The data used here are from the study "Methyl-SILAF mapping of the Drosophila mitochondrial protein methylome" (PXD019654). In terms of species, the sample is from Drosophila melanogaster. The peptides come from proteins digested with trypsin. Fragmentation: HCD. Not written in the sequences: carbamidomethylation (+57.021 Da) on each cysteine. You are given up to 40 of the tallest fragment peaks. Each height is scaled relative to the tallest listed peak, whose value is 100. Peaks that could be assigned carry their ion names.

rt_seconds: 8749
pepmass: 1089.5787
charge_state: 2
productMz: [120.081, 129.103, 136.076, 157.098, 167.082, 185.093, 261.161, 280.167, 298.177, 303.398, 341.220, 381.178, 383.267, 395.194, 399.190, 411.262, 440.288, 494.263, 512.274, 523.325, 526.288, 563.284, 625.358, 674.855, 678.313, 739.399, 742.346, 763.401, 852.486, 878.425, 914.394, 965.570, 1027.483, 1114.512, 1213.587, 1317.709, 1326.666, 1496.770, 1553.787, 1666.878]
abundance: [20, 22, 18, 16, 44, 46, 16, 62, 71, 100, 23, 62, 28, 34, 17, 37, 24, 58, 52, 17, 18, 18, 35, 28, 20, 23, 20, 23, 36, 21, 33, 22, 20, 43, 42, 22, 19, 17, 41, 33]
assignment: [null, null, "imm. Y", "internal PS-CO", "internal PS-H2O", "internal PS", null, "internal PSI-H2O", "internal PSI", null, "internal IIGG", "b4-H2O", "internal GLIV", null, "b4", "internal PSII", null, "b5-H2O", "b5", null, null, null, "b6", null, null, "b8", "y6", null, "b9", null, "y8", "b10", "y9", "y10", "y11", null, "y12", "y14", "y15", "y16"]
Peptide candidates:
1. VDPSIIGGLIVSIGDKYVDMS, 0.99
PTMs: none; Theoretical neutral mass: 2177.1290 Da; Error: +6.4 ppm; Bonds covered: 11 of 20; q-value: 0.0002; Termini: one end was not made by the enzyme; Order not fixed by the main ion series: V1-S4, G14-D15, K16-S21